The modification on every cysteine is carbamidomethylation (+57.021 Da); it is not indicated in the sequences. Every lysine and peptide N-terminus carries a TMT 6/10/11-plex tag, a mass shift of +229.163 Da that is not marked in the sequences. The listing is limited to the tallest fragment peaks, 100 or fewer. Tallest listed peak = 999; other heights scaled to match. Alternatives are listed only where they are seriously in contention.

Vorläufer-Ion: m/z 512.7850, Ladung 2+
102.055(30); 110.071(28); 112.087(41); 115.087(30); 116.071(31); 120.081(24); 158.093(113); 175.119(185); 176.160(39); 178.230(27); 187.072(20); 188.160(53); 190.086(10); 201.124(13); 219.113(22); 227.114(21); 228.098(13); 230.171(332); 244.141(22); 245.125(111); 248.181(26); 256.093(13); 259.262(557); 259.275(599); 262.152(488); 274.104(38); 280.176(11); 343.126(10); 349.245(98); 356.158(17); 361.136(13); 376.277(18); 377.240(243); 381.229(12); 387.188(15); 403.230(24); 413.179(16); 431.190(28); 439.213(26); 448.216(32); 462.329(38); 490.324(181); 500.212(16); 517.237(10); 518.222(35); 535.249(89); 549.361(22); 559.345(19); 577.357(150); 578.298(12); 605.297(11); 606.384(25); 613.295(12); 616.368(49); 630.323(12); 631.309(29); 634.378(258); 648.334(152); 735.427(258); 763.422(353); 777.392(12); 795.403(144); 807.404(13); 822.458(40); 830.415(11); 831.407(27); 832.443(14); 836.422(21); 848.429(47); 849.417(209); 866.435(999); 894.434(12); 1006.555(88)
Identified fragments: imm E = 102.055; imm R-NH3 = 112.087; imm F = 120.081; y1-NH3 = 158.093; y1 = 175.119; internal-GE = 187.072; internal-LS = 201.124; intact tag = 230.171; y2-H2O = 244.141; y2-NH3 = 245.125; internal-SGE-H2O = 256.093; y2 = 262.152; internal-SGE = 274.104; a1 = 349.245; internal-SGES = 361.136; b1 = 377.240; internal-LSGE = 387.188; y4-NH3 = 431.190; y4 = 448.216; a2 = 462.329; b2 = 490.324; y5-H2O = 517.237; y5-NH3 = 518.222; y5 = 535.249; a3 = 549.361; b3-H2O = 559.345; b3 = 577.357; a4 = 606.384; b4-H2O = 616.368; y6-H2O = 630.323; y6-NH3 = 631.309; b4 = 634.378; y6 = 648.334; a5 = 735.427; b5 = 763.422; b6-H2O = 832.443
Peptide: FLSGESR, probability 99%
Formula: C42[13C]4H74N11[15N]O14; Precursor error: +0.2 ppm; Explained intensity: 52%; Cleavages seen: 6 of 6; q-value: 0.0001; Protein's organism: Bacillus subtilis; Precursor neutral mass: 1023.555 Da; Order not fixed by the main ion series: none

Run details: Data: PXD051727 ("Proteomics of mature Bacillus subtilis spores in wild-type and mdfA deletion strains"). The sample originates from Bacillus subtilis PY79. Experimental condition: strain: PY79; material: mature spores; extract: high pH reversed-phase peptide fraction; fraction: 4. Digestion of the proteins employed trypsin. Instrument: Orbitrap Fusion.